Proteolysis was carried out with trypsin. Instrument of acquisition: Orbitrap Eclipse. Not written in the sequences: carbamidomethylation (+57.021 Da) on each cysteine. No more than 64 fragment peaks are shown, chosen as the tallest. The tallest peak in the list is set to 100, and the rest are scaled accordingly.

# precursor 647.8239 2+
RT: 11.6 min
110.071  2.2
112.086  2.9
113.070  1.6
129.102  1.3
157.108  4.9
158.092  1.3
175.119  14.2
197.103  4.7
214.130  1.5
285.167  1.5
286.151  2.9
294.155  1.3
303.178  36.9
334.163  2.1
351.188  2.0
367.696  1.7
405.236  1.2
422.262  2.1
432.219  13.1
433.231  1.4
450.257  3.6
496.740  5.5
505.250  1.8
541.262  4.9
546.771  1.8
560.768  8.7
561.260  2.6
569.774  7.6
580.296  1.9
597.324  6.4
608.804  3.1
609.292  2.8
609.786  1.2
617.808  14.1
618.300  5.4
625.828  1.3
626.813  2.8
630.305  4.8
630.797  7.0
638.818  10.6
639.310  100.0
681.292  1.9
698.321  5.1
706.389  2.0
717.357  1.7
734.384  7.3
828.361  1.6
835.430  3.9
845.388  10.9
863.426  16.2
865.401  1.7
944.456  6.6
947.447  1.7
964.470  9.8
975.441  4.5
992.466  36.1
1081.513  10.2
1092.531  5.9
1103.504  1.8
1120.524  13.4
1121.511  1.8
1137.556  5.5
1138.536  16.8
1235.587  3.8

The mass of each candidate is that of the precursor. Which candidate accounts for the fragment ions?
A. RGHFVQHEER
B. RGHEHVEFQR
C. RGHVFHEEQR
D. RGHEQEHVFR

C fits best. Number of matched b and y ions: 12 for A, 14 for B, 22 for C and 10 for D.

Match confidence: 99%
Assigned peaks: 639.31 [p-NH3 2+], 303.18 [y2], 992.47 [b8], 1138.54 [y9], 863.43 [b7], 175.12 [y1], 1120.52 [b9], 432.22 [y3], 845.39 [y6], 638.82 [p-H2O 2+], 1081.51 [y8], 964.47 [a8], 560.77 [b9 2+], 569.77 [y9 2+], 734.38 [b6], 944.46 [y7], 597.32 [b5], 1092.53 [a9], 496.74 [b8 2+], 698.32 [y5], 541.26 [y8 2+], 157.11 [y1-H2O], 197.10 [b2-NH3], 975.44 [b8-NH3], 835.43 [a7], 450.26 [b4], 112.09 [imm(R-NH3)], 286.15 [y2-NH3], 561.26 [y4], 110.07 [imm(H)], 422.26 [a4], 334.16 [b3-NH3], 706.39 [a6], 351.19 [b3], 580.30 [b5-NH3], 681.29 [y5-NH3], 1103.50 [b9-NH3], 1121.51 [y9-NH3], 367.70 [b6 2+], 717.36 [b6-NH3], 828.36 [y6-NH3], 285.17 [y2-H2O], 214.13 [b2], 433.23 [b4-NH3], 294.16 [int GHV], 158.09 [y1-NH3]